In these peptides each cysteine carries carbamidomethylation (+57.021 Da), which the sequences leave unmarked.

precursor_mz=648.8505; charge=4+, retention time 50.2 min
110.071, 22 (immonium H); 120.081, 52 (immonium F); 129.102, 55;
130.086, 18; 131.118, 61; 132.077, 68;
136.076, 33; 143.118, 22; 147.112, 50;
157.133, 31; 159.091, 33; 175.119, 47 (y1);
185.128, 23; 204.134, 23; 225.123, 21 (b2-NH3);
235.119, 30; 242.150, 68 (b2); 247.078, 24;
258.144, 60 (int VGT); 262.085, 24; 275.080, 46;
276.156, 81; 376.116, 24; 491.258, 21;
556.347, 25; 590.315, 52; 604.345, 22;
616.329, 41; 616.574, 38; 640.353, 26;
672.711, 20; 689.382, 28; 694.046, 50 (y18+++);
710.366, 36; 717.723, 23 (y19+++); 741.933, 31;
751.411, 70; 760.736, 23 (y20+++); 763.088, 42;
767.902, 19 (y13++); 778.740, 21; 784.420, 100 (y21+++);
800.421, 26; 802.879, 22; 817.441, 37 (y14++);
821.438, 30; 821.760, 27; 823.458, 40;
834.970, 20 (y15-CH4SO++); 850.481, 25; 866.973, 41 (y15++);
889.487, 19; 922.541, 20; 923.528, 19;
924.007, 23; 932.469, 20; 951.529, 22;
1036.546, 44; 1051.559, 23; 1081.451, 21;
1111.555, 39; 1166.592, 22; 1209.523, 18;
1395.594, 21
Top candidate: LQAEAPHIVVGTPGRVFDM(ox)LNRR - 0.90
PTMs: oxidation on M19
Explained intensity: 27%
Bond coverage: 8 of 22
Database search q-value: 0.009

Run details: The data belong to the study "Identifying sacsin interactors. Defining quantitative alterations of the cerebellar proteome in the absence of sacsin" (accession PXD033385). The study's record names Homo sapiens and Mus musculus. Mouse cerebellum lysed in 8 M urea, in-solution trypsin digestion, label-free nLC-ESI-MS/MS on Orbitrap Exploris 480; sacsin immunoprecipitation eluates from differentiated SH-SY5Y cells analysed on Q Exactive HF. Experimental condition: strain: C57BL/6; material: cerebellum; genotype: wild type; extract: whole tissue lysate (8 M urea); method: Orbitrap Exploris 480. The digest was prepared with trypsin. Dissociation method: HCD.